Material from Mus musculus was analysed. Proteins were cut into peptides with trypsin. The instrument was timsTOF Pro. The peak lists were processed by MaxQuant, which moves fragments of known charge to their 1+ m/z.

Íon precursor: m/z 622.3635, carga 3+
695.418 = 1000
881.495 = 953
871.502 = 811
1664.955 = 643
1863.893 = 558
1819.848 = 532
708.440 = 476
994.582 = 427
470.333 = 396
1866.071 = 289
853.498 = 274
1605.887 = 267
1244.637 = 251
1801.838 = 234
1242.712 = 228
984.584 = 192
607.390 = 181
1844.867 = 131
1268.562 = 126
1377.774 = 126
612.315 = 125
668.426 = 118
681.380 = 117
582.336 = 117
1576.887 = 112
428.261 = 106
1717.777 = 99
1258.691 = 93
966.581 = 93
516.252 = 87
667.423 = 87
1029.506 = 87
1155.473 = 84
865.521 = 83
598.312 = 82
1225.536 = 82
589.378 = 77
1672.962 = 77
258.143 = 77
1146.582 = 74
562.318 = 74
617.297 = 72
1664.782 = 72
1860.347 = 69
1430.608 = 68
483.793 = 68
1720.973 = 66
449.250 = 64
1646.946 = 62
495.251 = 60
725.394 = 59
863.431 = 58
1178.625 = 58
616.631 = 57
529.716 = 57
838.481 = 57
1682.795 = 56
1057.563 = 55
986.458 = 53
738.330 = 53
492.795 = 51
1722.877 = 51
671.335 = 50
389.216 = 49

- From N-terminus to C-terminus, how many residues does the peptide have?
  16 residues in total.

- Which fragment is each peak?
  470.333 [y4+] | 607.390 [y5+ +H] | 708.440 [y6+ +T] | 871.502 [y7+ +Y] | 984.584 [y8+ +L] | 492.795 [y8++] | 1664.955 [y14+] | 428.261 [b4+] | 582.336 [b6+ +PG] | 695.418 [b7+ +L] | 881.495 [b8+ +W] | 994.582 [b9+ +L] | 1258.691 [b11+ +YT] | 1605.887 [b14+ +HPL] | 853.498 [y7-H2O+] | 966.581 [y8-H2O+] | 483.793 [y8-H2O++] | 1576.887 [y13-NH3+] | 1646.946 [y14-H2O+] | 667.423 [a7+] | 449.250 [int(THPL)]

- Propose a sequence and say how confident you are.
  SIARPGLWLYTHPLIK
Assignment confidence: high
Other possibilities: n/a

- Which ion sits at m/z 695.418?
  m/z 695.418 is b7+: the first 7 residues (SIARPGL), charge 1+.

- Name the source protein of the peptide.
  Cytosolic arginine sensor for mTORC1 subunit 1 (Castor1, Q9CWQ8), residues 14 to 29.